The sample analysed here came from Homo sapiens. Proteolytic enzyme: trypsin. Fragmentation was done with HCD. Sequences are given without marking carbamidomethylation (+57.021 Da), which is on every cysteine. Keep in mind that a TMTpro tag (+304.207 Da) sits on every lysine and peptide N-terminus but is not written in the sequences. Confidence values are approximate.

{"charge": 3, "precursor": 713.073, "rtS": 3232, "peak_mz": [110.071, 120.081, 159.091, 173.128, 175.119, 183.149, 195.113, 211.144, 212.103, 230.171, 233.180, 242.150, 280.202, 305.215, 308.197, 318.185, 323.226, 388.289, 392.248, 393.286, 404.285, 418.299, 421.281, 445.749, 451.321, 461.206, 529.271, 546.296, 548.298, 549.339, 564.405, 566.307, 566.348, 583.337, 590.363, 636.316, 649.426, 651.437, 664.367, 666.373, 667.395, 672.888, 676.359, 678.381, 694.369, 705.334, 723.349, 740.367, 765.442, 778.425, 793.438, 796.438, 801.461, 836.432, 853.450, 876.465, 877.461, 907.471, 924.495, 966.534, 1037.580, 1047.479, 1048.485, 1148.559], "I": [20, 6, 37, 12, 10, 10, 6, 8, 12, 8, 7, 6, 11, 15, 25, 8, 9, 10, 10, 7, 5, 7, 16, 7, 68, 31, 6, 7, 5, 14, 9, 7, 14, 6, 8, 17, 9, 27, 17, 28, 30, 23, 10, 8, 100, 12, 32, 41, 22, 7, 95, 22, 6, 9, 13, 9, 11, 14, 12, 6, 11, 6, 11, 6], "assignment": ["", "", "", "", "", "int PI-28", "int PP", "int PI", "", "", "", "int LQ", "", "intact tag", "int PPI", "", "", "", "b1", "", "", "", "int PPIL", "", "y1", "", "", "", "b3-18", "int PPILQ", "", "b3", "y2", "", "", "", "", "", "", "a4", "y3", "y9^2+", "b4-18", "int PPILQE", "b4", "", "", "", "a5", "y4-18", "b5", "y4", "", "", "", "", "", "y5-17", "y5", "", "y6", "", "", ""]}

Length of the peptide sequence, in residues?
A total of 14 residues.

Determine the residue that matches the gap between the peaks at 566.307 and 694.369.
Between the peaks lies a gap of 128.062, matching glutamine (Q), for which the residue mass is 128.059.

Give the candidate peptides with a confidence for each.
SSSQVPPILQETDK (prob. 99%)

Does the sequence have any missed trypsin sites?
The peptide contains none.

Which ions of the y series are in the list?
y1, y2, y3, y4, y5, y6 and y9.

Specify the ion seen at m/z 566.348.
Ion: y2. m/z: 566.348. Corresponds to the last 2 residues (DK), charge 1+.

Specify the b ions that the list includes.
b1, b3, b4 and b5.